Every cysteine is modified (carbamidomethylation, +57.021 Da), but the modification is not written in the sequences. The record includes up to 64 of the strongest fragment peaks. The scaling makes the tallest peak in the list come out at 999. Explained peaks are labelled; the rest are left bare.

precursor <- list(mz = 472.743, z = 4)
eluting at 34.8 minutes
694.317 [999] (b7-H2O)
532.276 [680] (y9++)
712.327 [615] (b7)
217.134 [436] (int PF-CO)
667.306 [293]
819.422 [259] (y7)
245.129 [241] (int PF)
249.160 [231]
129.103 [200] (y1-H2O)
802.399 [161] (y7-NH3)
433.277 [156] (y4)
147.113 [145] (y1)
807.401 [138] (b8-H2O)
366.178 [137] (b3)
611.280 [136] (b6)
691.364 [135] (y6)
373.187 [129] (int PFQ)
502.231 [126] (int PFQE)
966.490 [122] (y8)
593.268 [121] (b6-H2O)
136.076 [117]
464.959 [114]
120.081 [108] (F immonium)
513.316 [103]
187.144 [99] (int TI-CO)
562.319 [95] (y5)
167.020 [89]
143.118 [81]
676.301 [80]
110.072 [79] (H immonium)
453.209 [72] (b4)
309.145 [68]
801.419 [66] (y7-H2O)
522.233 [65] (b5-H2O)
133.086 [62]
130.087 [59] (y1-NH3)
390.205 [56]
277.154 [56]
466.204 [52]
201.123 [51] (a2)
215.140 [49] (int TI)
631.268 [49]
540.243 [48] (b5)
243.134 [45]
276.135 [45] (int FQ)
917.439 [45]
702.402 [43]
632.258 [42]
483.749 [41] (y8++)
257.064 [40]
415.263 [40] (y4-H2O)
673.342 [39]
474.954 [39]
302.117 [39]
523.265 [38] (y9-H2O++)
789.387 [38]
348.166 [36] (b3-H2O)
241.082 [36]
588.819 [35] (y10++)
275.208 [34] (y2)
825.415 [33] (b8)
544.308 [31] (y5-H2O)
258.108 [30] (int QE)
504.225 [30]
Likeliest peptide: DLHSSATIPFQEEGTKK - firm, 99%
Elemental formula: C82H130N22O29
Monoisotopic mass: 1886.9374 Da
Backbone bonds with an ion: 13 of 16
Source protein: Connector enhancer of kinase suppressor of ras 3 (CNKSR3, Q6P9H4)
Taxon: Homo sapiens
Measured neutral mass: 1886.943 Da
Stretches of unproven order: D1-H3, G14-T15

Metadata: Organism: Homo sapiens. The fragments were produced by HCD.